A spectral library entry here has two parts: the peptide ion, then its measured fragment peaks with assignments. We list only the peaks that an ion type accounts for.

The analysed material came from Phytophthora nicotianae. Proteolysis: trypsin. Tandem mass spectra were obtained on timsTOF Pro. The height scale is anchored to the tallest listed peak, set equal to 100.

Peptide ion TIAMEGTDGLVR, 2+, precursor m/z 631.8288
286.178 | 23 b3+; 415.214 | 4 y8-NH3++; 417.220 | 6 b4+; 444.296 | 6 y4+; 546.265 | 11 b5+; 559.324 | 10 y5+; 660.369 | 20 y6+; 717.392 | 100 y7+; 828.424 | 13 y8-H2O+; 846.436 | 49 y8+
977.478 | 27 y9+; 1031.498 | 26 y10-NH3+; 1048.518 | 37 y10+
How sure: confident, 99%

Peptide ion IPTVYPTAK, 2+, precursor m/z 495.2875
312.193 | 1 b3+; 364.187 | 2 internal-TVY; 416.253 | 22 y4+; 461.239 | 4 internal-PTVY; 579.316 | 29 y5+; 678.385 | 32 y6+; 761.420 | 4 y7-H2O+; 779.433 | 66 y7+; 876.488 | 100 y8+; 989.572 | 3 parent+
How sure: confident, 99%